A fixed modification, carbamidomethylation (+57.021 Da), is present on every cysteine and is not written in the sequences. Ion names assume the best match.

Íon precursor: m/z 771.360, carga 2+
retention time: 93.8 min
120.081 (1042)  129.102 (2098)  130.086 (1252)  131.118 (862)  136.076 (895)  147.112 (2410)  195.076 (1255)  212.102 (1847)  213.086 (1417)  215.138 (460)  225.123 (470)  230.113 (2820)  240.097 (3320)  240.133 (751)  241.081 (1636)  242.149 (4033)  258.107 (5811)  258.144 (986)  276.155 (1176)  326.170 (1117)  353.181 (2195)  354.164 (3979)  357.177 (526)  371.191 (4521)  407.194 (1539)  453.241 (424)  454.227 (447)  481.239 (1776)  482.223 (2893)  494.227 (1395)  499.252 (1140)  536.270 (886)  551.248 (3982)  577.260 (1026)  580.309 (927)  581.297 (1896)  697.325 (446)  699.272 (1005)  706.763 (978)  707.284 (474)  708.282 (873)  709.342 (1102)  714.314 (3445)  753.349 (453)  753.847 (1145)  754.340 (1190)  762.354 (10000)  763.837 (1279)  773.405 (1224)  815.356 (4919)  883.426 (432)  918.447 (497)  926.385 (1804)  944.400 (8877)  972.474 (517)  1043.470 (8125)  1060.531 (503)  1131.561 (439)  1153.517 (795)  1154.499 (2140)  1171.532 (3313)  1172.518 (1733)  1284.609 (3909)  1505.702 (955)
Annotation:
| m/z | ion |
|---|---|
| 129.10 | y(1)-H2O |
| 130.09 | y(1)-NH3 |
| 136.08 | immonium Y |
| 147.11 | y(1) |
| 230.11 | a(2) |
| 240.10 | b(2)-H2O |
| 241.08 | b(2)-NH3 |
| 242.15 | LQ internal |
| 258.11 | b(2) |
| 258.14 | y(2)-H2O |
| 276.16 | y(2) |
| 353.18 | b(3)-H2O |
| 354.16 | b(3)-NH3 |
| 357.18 | QVE internal |
| 371.19 | b(3) |
| 407.19 | y(3) |
| 481.24 | b(4)-H2O |
| 482.22 | b(4)-NH3 |
| 494.23 | y(4) |
| 499.25 | b(4) |
| 551.25 | y(5) |
| 577.26 | y(10)-H2O 2+ |
| 580.31 | b(5)-H2O |
| 581.30 | b(5)-NH3 |
| 714.31 | y(6) |
| 762.35 | p-H2O 2+ |
| 815.36 | y(7) |
| 926.39 | y(8)-H2O |
| 944.40 | y(8) |
| 1043.47 | y(9) |
| 1153.52 | y(10)-H2O |
| 1154.50 | y(10)-NH3 |
| 1171.53 | y(10) |
| 1284.61 | y(11) |
Peptide: QELQVETYGSMEK
Confidence: very strong
Formula: C65H104N16O25S
Share of listed intensity explained: 79%
Neutral mass: 1540.705 Da
Order not shown by the fragments: Q1-E2

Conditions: The specimen is from Homo sapiens. Sample conditions: strain: K562; treatment: none (nuclear proteome); extract: nuclear extract, FASP digest; method: label-free, SAX fractionation; fraction: SAX pH 8. Ion dissociation was performed by HCD.